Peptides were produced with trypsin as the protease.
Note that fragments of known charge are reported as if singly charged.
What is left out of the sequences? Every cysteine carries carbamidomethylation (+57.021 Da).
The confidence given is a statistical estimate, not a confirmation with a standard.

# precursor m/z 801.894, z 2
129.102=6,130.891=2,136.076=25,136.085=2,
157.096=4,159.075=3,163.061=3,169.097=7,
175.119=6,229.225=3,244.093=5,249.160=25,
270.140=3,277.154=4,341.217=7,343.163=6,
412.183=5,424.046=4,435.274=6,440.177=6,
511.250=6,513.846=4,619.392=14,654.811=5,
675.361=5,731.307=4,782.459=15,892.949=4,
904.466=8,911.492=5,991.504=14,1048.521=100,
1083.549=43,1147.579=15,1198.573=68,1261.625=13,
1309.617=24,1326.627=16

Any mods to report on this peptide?
None to report.

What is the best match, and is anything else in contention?
LYQDGDEYLAIFR, probability 0.99

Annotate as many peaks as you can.
136.076,immonium Y
175.119,y1
244.093,int. QD
249.160,a2
277.154,b2
435.274,y3
619.392,y5
654.811,y11-H2O++
782.459,y6
911.492,y7
1083.549,y9
1198.573,y10
1309.617,y11-NH3
1326.627,y11

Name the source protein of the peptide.
Uncharacterized protein LOC113494487 (LOC113494487, A0A7E5VKC1, Trichoplusia ni), residues 137 to 149.